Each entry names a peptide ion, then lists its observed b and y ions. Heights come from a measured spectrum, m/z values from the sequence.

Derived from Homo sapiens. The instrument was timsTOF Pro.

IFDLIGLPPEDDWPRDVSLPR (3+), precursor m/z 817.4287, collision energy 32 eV
[261.160,0.11] (b2)
[376.187,0.16] (b3)
[489.271,0.25] (b4)
[563.312,0.19] (y9 2+)
[602.355,0.01] (b5)
[620.825,0.22] (y10 2+)
[659.376,0.34] (b6)
[686.383,0.04] (y6)
[772.460,0.27] (b7)
[791.386,0.22] (y13 2+)
[839.913,1.00] (y14 2+)
[896.455,0.28] (y15 2+)
[924.966,0.20] (y16 2+)
[981.508,0.13] (y17 2+)
[1038.050,0.09] (y18 2+)
[1095.563,0.15] (y19 2+)

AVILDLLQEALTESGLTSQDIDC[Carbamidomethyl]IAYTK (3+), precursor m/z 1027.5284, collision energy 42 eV
[248.160,0.75] (y2)
[397.281,0.54] (b4)
[411.224,1.00] (y3)
[482.261,0.88] (y4)
[512.308,0.57] (b5)
[613.790,0.25] (y10 2+)
[625.392,0.65] (b6)
[707.830,0.59] (y12 2+)
[738.476,0.58] (b7)
[755.376,0.84] (y6)
[866.535,0.67] (b8)
[870.403,0.43] (y7)
[983.487,0.46] (y8)
[1066.614,0.56] (b10)
[1098.514,0.55] (y9)
[1172.055,0.63] (y21 2+)
[1313.604,0.36] (y11)

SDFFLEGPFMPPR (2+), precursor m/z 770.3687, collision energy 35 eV
[272.172,0.38] (y2)
[350.135,0.66] (b3)
[369.224,1.00] (y3)
[497.203,0.42] (b4)
[500.265,0.25] (y4)
[610.287,0.18] (b5)
[739.330,0.41] (b6)
[744.386,0.42] (y6)
[796.351,0.31] (b7)
[801.408,0.72] (y7)
[893.404,0.39] (b8)
[930.450,0.39] (y8)
[1040.472,0.10] (b9)
[1043.534,0.48] (y9)
[1171.513,0.13] (b10)
[1190.603,0.16] (y10)

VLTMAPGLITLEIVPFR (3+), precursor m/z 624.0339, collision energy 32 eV
[314.207,0.06] (b3)
[419.240,0.85] (y3)
[516.285,0.39] (b5)
[518.309,0.66] (y4)
[613.338,0.77] (b6)
[631.393,1.00] (y5)
[670.359,0.21] (b7)
[713.427,0.45] (y13 2+)
[760.435,0.34] (y6)
[783.443,0.39] (b8)
[873.519,0.15] (y7)
[896.527,0.35] (b9)
[974.567,0.38] (y8)
[1354.809,0.25] (y12)

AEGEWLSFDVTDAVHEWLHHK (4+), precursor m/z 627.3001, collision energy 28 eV
[284.172,0.44] (y2)
[387.151,0.35] (b4)
[421.231,0.35] (y3)
[543.286,0.58] (y8 2+)
[573.230,1.00] (b5)
[578.804,0.40] (y9 2+)
[636.318,0.65] (y10 2+)
[686.314,0.40] (b6)
[686.841,0.31] (y11 2+)
[736.376,0.42] (y12 2+)
[773.346,0.34] (b7)
[793.889,0.24] (y13 2+)
[849.437,0.04] (y6)
[867.423,0.24] (y14 2+)
[910.939,0.34] (y15 2+)
[967.481,0.55] (y16 2+)
[986.495,0.28] (y7)
[1035.442,0.19] (b9)
[1156.601,0.29] (y9)

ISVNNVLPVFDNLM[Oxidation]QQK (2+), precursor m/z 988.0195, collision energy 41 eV
[403.230,0.51] (y3)
[414.235,0.17] (b4)
[528.278,0.46] (b5)
[550.265,0.29] (y4)
[627.346,1.00] (b6)
[663.349,0.24] (y5)
[740.430,0.50] (b7)
[892.419,0.04] (y7)
[936.551,0.29] (b9)
[1039.488,0.21] (y8)
[1083.620,0.41] (b10)
[1138.556,0.03] (y9)
[1198.647,0.30] (b11)
[1235.609,0.07] (y10)
[1312.690,0.36] (b12)
[1348.693,0.04] (y11)

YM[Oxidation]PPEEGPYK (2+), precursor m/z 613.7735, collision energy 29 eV
[311.106,0.56] (b2)
[407.229,0.41] (y3)
[464.250,0.22] (y4)
[505.212,0.29] (b4)
[593.293,0.22] (y5)
[722.336,0.22] (y6)
[819.388,0.66] (y7)
[820.318,0.17] (b7)
[916.441,1.00] (y8)
[917.371,0.14] (b8)
[1063.476,0.08] (y9)
[1080.434,0.22] (b9)

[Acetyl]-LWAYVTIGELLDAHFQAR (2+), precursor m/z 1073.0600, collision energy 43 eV
[729.379,0.29] (y6)
[844.406,0.23] (y7)
[957.490,0.50] (y8)
[1070.574,0.32] (y9)
[1075.546,1.00] (b9)
[1301.714,0.32] (b11)

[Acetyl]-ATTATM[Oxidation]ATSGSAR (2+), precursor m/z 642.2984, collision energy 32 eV
[316.150,0.63] (b3)
[333.188,0.43] (y3)
[387.187,0.30] (b4)
[390.210,0.41] (y4)
[477.242,1.00] (y5)
[488.235,0.43] (b5)
[578.289,0.46] (y6)
[635.271,0.47] (b6)
[649.326,0.66] (y7)
[706.308,0.25] (b7)
[796.362,0.57] (y8)
[807.355,0.32] (b8)
[897.409,0.37] (y9)
[951.409,0.26] (b10)
[968.447,0.34] (y10)
[1069.494,0.24] (y11)

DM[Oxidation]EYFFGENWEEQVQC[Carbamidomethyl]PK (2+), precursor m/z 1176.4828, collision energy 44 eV
[244.166,0.83] (y2)
[263.070,0.65] (b2)
[392.112,0.76] (b3)
[404.196,1.00] (y3)
[532.255,0.53] (y4)
[555.176,0.73] (b4)
[631.323,0.52] (y5)
[702.244,0.47] (b5)
[759.382,0.57] (y6)
[849.312,0.36] (b6)
[888.424,0.20] (y7)
[906.334,0.47] (b7)
[1017.467,0.34] (y8)
[1035.376,0.61] (b8)
[1203.546,0.52] (y9)
[1317.589,0.43] (y10)
[1503.653,0.30] (y12)
[1650.722,0.95] (y13)

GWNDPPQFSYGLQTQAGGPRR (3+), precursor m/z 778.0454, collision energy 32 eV
[542.305,1.00] (y10 2+)
[542.316,0.39] (y5)

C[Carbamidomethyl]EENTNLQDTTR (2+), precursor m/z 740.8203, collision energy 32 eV
[419.123,1.00] (b3)
[492.241,0.41] (y4)
[620.300,0.52] (y5)
[634.214,0.27] (b5)
[861.341,0.24] (b7)